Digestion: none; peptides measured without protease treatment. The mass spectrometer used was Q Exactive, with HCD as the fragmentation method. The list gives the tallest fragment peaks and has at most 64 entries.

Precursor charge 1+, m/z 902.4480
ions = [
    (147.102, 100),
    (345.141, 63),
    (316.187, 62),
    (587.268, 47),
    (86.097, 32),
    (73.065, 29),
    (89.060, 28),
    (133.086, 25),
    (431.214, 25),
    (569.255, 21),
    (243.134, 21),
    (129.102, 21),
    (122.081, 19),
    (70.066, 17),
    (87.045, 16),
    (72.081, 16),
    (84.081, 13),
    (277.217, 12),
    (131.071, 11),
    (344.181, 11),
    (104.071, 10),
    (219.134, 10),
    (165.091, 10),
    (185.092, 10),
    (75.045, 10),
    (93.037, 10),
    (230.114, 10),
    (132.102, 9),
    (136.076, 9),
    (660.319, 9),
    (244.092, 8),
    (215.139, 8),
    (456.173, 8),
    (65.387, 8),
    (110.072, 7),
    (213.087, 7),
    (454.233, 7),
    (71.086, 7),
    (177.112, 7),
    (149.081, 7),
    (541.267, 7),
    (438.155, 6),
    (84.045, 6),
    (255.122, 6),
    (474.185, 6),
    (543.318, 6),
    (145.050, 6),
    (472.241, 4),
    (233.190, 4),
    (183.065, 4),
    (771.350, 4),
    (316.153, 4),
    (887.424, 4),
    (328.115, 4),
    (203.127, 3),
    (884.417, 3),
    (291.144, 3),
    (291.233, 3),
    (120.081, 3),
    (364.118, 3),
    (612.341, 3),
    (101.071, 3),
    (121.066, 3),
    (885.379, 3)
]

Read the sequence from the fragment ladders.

Converting the precursor at m/z 902.4480 (1+) to neutral mass gives 901.441 Da.

Take water plus a proton (19.018) as the start and read the y series from the C-terminus:
y1 132.102: +113.084 = L/I
y2 219.134: +87.032 = S
y3 316.187: +97.053 = P
y4 431.214: +115.027 = D
y6 660.319: +229.105 = a gap consistent with Q + T
Gap from the last y ion to MH+: 242.13 = a gap consistent with E + L/I, or K + N

The b ladder begins at 1.007 (a proton) and is read from the N-terminus:
b2 243.134: +242.127 = a gap consistent with E + L/I, or K + N
b3 344.181: +101.047 = T
b4 472.241: +128.060 = Q
b5 587.268: +115.027 = D
b7 771.350: +184.082 = a gap consistent with P + S
Last b -> MH+ - H2O (whole peptide): 113.09 = L/I

These singly charged ions give only part of the sequence: [242.127]TQDPSL. Mass does not tell L from I, so L stands for either.

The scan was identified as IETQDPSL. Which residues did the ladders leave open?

The gap of 242.127 is IE, calculated 242.127.
Its calculated mass is 901.439 Da, and the precursor gives 901.441.

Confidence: 99%
Assignments:
345.141,internal-TQD
316.187,y3
587.268,b5
86.097,immonium L/I
431.214,y4
569.255,b5-H2O
243.134,b2
70.066,immonium P
344.181,b3
219.134,y2
132.102,y1
660.319,y6
215.139,a2
454.233,b4-H2O
541.267,y5-H2O
84.045,immonium E-H2O
474.185,internal-ETQD
472.241,b4
771.350,b7
101.071,immonium Q